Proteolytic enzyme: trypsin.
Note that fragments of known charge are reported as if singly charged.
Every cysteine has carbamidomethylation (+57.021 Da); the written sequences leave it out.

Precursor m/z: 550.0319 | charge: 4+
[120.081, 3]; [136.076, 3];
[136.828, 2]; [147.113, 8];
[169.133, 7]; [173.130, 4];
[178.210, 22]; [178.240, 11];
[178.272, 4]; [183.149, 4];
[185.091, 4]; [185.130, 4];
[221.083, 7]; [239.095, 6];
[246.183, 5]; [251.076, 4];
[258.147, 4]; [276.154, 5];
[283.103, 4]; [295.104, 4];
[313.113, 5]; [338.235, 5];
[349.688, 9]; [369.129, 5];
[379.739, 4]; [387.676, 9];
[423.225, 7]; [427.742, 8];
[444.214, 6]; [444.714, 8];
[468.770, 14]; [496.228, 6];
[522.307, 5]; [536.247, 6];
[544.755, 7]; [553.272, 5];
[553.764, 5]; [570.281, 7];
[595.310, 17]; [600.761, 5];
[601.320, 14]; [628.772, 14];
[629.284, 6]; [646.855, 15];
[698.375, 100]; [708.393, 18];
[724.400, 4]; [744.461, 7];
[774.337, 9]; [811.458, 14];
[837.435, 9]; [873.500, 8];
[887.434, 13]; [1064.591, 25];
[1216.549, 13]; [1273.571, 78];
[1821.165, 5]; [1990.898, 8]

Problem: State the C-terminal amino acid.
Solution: K (lysine).

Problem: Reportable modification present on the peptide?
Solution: Negative.

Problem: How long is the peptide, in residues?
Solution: Its length is 19 residues.

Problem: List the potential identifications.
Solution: RSHDMFLSNQGLLPPIDEK (0.99)

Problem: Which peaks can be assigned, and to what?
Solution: y6 = 698.375, b11 = 1273.571, y12-H2O(2+) = 646.855, b11-NH3(2+) = 628.772, y7 = 811.458, y5 = 601.320, b7 = 887.434, b10 = 1216.549, b6(2+) = 387.676, y6(2+) = 349.688, b6 = 774.337, y1 = 147.113, PPID internal = 423.225, b9(2+) = 544.755, b4 = 496.228, b9-NH3(2+) = 536.247, b7(2+) = 444.214, y2 = 276.154, y2-H2O = 258.147, imm. F = 120.081

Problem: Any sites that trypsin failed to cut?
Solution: 1, after R1.

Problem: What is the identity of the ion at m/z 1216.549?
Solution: m/z 1216.549 is due to b10, that is, the first 10 residues (RSHDMFLSNQ), charge 1+.

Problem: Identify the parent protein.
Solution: Pleiotropic regulator 1 (LOC118276156, A0A9R0ECG8, Spodoptera frugiperda), residues 20 to 38 (not unique: other genes encoding it, 1).